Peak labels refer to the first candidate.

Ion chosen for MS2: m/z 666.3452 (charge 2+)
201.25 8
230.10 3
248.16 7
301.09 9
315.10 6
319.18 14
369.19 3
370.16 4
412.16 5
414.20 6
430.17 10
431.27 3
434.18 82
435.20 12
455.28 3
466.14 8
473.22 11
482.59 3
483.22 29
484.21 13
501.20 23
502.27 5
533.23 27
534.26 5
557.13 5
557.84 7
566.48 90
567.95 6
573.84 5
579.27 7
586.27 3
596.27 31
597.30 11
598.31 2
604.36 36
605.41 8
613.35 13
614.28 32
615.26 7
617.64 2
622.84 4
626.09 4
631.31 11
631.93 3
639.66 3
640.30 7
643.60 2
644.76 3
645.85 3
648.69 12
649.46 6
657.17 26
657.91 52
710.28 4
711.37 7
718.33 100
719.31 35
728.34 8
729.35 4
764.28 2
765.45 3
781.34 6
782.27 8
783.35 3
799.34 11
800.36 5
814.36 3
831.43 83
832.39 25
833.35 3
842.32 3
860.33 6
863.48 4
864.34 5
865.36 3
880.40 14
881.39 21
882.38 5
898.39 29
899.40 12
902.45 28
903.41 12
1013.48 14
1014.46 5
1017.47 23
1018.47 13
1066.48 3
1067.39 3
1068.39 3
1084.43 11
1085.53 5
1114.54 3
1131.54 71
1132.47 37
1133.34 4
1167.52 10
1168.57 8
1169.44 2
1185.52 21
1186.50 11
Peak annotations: y2 +TK at 248.16 | y3 +A at 319.18 | y4 +D at 434.18 | y5 +V at 533.23 | y6 +A at 604.36 | y7 +N at 718.33 | y8 +L at 831.43 | y9 +A at 902.45 | y10 +D at 1017.47 | y11 +N at 1131.54 | y11²⁺ at 566.48 | b3 +SIN at 315.10 | b4 +D at 430.17 | b5 +A at 501.20 | b6 +L at 614.28 | b7 +N at 728.34 | b8 +A at 799.34 | b9 +V at 898.39 | b10 +D at 1013.48 | b11 +A at 1084.43 | b12 +T at 1185.52 | y2-H2O at 230.10 | y3-H2O at 301.09 | y8-NH3 at 814.36 | y11-NH3 at 1114.54 | b4-H2O at 412.16 | b5-H2O at 483.22 | b6-H2O at 596.27 | b7-H2O at 710.28 | b7-NH3 at 711.37 | b8-H2O at 781.34 | b8-NH3 at 782.27 | b9-H2O at 880.40 | b9-NH3 at 881.39 | b11-H2O at 1066.48 | b11-NH3 at 1067.39 | b12-H2O at 1167.52 | a5 at 473.22 | precursor-H2O²⁺ at 657.17 | b4 iso1 at 431.27 | y4 iso1 at 435.20 | b5 iso1 at 502.27 | y5 iso1 at 534.26 | y6 iso1 at 605.41 | b6 iso1 at 615.26 | y7 iso1 at 719.31 | b7 iso1 at 729.35 | b8-NH3 iso1 at 783.35 | b8 iso1 at 800.36 | y8 iso1 at 832.39 | b9-NH3 iso1 at 882.38 | b9 iso1 at 899.40 | y9 iso1 at 903.41 | b10 iso1 at 1014.46 | y10 iso1 at 1018.47 | b11 iso1 at 1085.53 | y11 iso1 at 1132.47 | b12-H2O iso1 at 1168.57 | b12 iso1 at 1186.50
Candidate: SINDALNAVDATK (confident, 99%)
Modifications: none
Chemical formula: C55H94N16O22
Calculated mass: 1330.6729 Da
Precursor mass error: +2.2 ppm
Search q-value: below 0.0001
Measured neutral mass: 1330.676 Da
Residues whose order the peaks leave open: S1-I2

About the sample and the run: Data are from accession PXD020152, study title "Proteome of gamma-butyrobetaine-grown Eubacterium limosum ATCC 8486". Derived from Eubacterium limosum. Proteome of Eubacterium limosum grown on gamma-butyrobetaine to identify enzymes for its demethylation. Four biological replicate cultures were analyzed; comparison to lactate-grown cells comes from earlier datasets. Sample conditions: strain: ATCC 8486; genome: CP019962.1; material: cells; treatment: gamma-butyrobetaine as growth substrate; dose: 50 mM; medium: defined anaerobic low salt medium. The digesting enzyme was trypsin. Data acquired on Orbitrap Fusion. Fragment masses are of low resolution, good to about 0.5 m/z.